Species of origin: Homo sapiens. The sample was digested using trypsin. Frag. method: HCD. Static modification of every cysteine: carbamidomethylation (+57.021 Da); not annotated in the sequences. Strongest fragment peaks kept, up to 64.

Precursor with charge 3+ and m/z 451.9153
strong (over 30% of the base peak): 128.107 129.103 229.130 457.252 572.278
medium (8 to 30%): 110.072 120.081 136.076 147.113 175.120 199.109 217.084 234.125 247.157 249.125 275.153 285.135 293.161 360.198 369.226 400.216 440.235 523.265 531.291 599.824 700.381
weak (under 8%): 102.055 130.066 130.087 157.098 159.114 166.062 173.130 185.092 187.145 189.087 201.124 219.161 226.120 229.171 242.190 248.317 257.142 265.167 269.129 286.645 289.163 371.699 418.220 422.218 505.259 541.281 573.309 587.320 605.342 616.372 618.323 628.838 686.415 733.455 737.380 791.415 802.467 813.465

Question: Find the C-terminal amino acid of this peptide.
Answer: Arginine, symbol R.

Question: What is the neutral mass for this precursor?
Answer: Neutral mass = 3 × (m/z − 1.00728) = 1352.724 Da.

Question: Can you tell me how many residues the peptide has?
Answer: The peptide is 11 residues long.

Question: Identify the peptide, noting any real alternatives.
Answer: (+42.01)-LHFTIKDPANR
Est. probability: 99%

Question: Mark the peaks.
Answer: {"y1": 175.120, "y2": 289.163, "y3": 360.198, "y4": 457.252, "y4++": 229.130, "y5": 572.278, "y5++": 286.645, "y6": 700.381, "y7": 813.465, "y9++": 531.291, "y10++": 599.824, "y10+++": 400.216, "b2": 293.161, "b3": 440.235, "b4": 541.281, "b2-H2O": 275.153, "b3-H2O": 422.218, "b4-H2O": 523.265, "a1": 128.107, "a2": 265.167, "internal-FT": 249.125, "internal-HF-CO": 257.142, "internal-HF": 285.135, "imm H": 110.072, "imm F": 120.081}